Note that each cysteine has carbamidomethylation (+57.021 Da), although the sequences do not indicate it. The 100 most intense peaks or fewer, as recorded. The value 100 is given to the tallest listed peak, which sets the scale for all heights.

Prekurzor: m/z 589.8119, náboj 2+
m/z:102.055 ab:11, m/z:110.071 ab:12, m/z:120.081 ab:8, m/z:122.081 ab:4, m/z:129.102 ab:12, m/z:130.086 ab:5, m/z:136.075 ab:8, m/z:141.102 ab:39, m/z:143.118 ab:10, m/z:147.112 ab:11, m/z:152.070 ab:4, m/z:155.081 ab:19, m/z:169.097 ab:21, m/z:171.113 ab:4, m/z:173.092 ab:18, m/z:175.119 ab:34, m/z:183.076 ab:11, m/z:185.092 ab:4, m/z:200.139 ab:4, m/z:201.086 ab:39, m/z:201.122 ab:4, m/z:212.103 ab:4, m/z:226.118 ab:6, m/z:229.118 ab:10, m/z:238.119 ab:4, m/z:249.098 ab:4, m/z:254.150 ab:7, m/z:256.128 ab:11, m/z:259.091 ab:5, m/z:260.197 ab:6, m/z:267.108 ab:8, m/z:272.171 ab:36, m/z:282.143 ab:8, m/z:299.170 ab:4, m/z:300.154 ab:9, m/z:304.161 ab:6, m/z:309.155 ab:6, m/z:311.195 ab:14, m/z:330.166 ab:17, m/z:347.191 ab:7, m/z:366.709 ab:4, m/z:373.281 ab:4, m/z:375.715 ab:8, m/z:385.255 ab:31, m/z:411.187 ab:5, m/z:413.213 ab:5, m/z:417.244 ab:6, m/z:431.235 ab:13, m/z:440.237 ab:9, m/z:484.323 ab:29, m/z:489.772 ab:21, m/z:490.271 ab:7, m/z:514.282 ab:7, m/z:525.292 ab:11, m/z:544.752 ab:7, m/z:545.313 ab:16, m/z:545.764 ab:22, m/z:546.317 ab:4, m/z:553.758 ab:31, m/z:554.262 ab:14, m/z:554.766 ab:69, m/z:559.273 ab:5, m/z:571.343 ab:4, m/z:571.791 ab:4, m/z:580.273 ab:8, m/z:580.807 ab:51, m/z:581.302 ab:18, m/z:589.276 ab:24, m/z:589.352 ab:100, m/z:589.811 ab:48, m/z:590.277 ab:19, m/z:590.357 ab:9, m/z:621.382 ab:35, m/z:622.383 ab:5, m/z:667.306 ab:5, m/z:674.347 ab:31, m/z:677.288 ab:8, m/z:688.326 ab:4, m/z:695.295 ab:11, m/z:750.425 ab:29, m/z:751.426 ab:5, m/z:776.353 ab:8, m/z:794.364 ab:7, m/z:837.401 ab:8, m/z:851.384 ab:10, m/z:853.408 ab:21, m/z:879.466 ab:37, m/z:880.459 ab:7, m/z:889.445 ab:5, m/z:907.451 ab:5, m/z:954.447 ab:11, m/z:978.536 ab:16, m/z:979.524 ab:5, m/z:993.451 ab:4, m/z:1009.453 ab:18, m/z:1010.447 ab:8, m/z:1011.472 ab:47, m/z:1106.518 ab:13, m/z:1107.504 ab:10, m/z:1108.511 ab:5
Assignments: y1 +R 175.119 | y2 +P 272.171 | y3 +L 385.255 | y4 +V 484.323 | y5 +H 621.382 | y5^2 311.195 | y6 +E 750.425 | y6^2 375.715 | y7 +E 879.466 | y7^2 440.237 | y8 +V 978.536 | y8^2 489.772 | y9^2 +A 525.292 | b2 +EA 201.086 | b3 +V 300.154 | b6 +EEH 695.295 | b7 +V 794.364 | b8 +L 907.451 | y6-18^2 366.709 | y7-18^2 431.235 | b2-18 183.076 | b3-18 282.143 | b4-18 411.187 | b6-18 677.288 | b7-18 776.353 | b8-18 889.445 | a1 102.055 | a2 173.092 | a6 667.306 | precursor-18^2 580.807 | precursor-17^2 581.302 | precursor^2 589.811 | internal AV-28 143.118 | internal AV 171.113 | internal VE-28 201.122 | internal VE 229.118 | internal EH-18 249.098 | internal EE 259.091 | internal EH 267.108 | imm(H) 110.071 | y8^2 isotope 490.271 | y5 isotope 622.383 | y6 isotope 751.426
Ranked matches: {"EAVEEHVLPR": "99%"}
Modifications: none | Elemental formula: C51H83N15O17 | Bond coverage: 9 of 9 | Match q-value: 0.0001 | Neutral mass: 1177.609 Da | Order not fixed by the main ion series: none

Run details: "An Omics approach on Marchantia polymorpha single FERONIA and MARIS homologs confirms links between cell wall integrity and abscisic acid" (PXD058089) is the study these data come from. Sample species: Marchantia polymorpha. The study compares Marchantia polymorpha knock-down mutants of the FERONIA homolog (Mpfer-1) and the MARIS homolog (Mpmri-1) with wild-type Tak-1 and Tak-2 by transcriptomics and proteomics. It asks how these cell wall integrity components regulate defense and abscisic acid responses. Conditions of this sample: run type: fraction series; material: thallus with rhizoids; pooled conditions: Tak-1, Tak-2, Mpfer-1, Mpmri-1; extract: strong cation exchange fractionation; fraction: SCX fraction 6. The peptides come from proteins digested with trypsin. The spectra come from Q Exactive Plus, and fragmentation was by HCD.